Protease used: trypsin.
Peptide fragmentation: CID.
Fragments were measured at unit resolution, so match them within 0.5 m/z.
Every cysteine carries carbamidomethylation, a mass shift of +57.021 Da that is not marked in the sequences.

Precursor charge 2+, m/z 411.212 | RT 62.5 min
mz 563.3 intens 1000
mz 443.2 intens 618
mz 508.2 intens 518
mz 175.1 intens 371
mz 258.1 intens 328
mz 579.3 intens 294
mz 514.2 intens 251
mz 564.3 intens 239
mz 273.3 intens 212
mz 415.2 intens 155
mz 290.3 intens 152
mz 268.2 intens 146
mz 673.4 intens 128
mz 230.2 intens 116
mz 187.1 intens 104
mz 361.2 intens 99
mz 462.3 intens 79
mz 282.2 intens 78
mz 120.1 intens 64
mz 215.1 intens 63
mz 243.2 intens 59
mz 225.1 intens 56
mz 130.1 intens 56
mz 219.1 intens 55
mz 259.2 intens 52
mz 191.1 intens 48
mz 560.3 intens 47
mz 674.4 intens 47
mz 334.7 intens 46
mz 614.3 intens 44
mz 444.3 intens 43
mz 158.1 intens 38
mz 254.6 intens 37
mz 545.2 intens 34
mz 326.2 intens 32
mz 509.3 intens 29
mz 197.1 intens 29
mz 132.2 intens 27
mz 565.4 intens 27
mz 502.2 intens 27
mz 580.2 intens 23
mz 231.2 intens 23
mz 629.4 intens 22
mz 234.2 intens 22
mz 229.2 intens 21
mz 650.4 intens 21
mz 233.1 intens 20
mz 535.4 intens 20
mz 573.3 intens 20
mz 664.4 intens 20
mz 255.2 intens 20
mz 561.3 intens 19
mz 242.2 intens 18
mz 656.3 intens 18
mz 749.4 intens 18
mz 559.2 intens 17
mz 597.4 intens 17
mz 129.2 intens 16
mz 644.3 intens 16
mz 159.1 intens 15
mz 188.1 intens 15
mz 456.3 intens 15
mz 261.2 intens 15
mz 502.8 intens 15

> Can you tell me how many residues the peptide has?
7 residues in total.

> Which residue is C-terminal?
R (arginine).

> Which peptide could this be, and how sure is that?
ELAFADR
Conf.: 0.99

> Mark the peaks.
443.2 -> b4-H2O, 508.2 -> y4, 175.1 -> y1, 579.3 -> y5, 514.2 -> b5-H2O, 290.3 -> y2 or y5++, 361.2 -> y3, 120.1 -> immonium F, 215.1 -> a2, 243.2 -> b2, 225.1 -> b2-H2O, 444.3 -> b4-H2O M+1, 158.1 -> y1-NH3, 509.3 -> y4 M+1, 580.2 -> y5 M+1, 629.4 -> b6-H2O

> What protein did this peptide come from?
Uncharacterized protein (AZI86_16830, A0A150WHE7, Bdellovibrio bacteriovorus), residues 54 to 60; it is shared, with other genes numbering 3.